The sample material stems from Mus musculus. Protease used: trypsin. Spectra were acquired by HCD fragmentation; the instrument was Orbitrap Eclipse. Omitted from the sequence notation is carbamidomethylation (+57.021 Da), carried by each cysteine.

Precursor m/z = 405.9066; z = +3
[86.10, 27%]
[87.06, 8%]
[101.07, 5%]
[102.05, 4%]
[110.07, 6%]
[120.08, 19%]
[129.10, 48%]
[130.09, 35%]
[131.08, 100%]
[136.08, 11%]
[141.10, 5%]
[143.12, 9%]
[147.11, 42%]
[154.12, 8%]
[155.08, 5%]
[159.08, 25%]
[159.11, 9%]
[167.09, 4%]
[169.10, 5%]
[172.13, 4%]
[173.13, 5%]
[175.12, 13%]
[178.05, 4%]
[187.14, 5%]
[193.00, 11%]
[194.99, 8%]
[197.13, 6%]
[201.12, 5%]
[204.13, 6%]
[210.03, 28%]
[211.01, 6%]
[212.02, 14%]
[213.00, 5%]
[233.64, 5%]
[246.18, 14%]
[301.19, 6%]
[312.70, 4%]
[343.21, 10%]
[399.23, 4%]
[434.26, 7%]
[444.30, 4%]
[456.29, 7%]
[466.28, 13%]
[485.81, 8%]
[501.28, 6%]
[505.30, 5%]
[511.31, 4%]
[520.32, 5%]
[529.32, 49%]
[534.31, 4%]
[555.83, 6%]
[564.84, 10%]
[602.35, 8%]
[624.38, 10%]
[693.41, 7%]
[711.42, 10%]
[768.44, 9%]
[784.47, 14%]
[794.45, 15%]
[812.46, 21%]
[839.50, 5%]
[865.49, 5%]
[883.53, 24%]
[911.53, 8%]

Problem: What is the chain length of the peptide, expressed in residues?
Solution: 12 amino acid residues.

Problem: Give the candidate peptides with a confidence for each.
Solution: SASVRLPASTVK
Confidence: 0.99

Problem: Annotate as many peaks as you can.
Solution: 147.11 is y1 | 246.18 is y2 | 434.26 is y4 | 505.30 is y5 | 602.35 is y6 | 485.81 is y9++ | 529.32 is y10++ | 564.84 is y11++ | 159.08 is b2 | 501.28 is b5 | 711.42 is b7 | 129.10 is y1-H2O | 130.09 is y1-NH3 | 520.32 is y10-H2O++ | 555.83 is y11-H2O++ | 693.41 is b7-H2O | 131.08 is a2 | 141.10 is internal PA-CO | 169.10 is internal PA | 173.13 is internal TV-CO | 201.12 is internal TV | 343.21 is internal SVR | 456.29 is internal SVRL | 86.10 is Imm-L/I

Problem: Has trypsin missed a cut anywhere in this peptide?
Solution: Yes, 1; the enzyme did not cut after R5.

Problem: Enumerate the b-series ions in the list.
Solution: b2, b5 and b7.

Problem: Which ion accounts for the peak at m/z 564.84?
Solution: m/z 564.84 represents y11++, namely the last 11 residues (ASVRLPASTVK), charge 2+.

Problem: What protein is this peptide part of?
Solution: Ladinin-1 (Lad1, P57016), residues 403 to 414.